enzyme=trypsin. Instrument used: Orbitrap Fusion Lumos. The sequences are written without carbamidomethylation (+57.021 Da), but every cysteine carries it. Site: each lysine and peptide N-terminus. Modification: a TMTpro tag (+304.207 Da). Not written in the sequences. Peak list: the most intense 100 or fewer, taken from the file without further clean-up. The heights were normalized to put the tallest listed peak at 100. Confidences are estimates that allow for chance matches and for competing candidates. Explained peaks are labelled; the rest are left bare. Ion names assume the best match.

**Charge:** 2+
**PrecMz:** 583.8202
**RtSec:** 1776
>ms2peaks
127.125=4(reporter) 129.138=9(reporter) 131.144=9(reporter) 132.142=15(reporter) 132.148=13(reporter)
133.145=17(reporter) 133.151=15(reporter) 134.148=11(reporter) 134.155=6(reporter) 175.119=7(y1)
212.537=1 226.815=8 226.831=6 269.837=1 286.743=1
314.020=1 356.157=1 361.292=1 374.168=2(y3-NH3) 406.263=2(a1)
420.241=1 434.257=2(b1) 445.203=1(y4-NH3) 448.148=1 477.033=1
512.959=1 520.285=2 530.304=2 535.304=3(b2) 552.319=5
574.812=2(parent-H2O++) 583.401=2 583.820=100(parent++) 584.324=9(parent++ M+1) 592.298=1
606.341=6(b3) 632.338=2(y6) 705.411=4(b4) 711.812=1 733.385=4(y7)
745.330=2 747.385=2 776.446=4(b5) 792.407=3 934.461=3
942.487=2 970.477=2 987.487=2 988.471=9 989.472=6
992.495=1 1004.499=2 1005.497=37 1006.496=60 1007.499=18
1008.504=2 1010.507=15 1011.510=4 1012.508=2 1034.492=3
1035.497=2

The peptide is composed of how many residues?
Length: 8 residues.

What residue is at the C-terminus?
R, that is, arginine.

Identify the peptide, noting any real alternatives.
ETAVASER, 0.99

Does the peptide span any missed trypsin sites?
Zero.